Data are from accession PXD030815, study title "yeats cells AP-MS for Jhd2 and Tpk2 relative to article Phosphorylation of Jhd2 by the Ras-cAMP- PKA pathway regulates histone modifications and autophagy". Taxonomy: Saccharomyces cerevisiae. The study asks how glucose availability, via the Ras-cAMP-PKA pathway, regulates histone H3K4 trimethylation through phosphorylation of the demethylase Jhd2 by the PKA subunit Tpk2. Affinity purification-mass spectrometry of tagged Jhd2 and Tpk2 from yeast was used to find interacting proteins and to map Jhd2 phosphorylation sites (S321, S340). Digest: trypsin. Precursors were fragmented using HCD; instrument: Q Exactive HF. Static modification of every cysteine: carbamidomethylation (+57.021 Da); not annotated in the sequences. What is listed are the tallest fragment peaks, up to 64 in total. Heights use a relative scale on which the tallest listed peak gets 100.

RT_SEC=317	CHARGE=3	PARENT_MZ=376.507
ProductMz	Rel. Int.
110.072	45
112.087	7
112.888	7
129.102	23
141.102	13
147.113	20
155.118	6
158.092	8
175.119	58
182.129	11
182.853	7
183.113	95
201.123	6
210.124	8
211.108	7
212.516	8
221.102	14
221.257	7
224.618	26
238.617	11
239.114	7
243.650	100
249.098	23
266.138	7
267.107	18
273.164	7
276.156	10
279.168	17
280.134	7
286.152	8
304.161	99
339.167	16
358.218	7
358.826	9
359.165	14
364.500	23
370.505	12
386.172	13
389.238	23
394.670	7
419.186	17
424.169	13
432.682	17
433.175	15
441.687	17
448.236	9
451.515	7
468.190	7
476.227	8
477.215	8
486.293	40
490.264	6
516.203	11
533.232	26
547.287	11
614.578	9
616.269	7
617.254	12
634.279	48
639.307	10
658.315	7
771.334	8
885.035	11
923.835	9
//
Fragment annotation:
- y1, 175.119
- y2, 304.161
- y3, 419.186
- y4, 533.232
- y5, 634.279
- y6, 771.334
- y6++, 386.172
- y1-NH3, 158.092
- y2-H2O, 286.152
- y4-NH3, 516.203
- y5-H2O, 616.269
- y5-NH3, 617.254
- y7-H2O++, 441.687
- b2-H2O, 210.124
- b2-NH3, 211.108
- b3-H2O, 339.167
- b4-H2O, 476.227
- b4-H2O++, 238.617
- p-H2O+++, 370.505
- Imm-H, 110.072
- Imm-R-NH3, 112.087
Candidates, best first:
#1 QVEHTNDER 0.99
Monoisotopic mass: 1126.5003 Da | Explained intensity: 39% | Bonds covered: 6 of 8